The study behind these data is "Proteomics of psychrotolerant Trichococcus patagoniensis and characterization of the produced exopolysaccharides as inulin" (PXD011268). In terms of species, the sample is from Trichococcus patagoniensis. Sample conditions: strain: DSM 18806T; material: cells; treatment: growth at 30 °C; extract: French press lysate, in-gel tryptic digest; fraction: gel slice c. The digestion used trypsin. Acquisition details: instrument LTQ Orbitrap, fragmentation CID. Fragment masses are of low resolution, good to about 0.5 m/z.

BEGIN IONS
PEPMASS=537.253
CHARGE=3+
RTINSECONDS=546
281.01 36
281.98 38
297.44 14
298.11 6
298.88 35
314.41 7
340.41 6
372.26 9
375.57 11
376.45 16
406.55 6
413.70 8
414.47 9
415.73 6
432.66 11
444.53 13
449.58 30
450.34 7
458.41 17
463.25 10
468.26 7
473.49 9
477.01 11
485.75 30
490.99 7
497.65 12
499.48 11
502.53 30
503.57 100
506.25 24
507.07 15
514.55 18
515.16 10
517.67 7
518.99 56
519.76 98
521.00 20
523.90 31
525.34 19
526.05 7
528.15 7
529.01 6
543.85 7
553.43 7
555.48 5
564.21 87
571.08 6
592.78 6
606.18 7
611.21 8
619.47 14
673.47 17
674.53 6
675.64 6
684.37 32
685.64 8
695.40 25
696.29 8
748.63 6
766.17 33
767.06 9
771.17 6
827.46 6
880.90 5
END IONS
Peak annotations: b3 (372.26), b8 2+ (458.41), y13 3+ (499.48), b9 2+ (523.90), y5 (564.21), y12 2+ (684.37), y6 (695.40), y6 isotope (696.29), y7 (766.17), y7 isotope (767.06)
ID: NKEKQSEAMGMNSR, probability 99%
Mods: none; Calculated mass: 1608.7348 Da; Intensity explained: 23%; Bonds covered: 6 of 13; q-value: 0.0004; Taxon: Trichococcus patagoniensis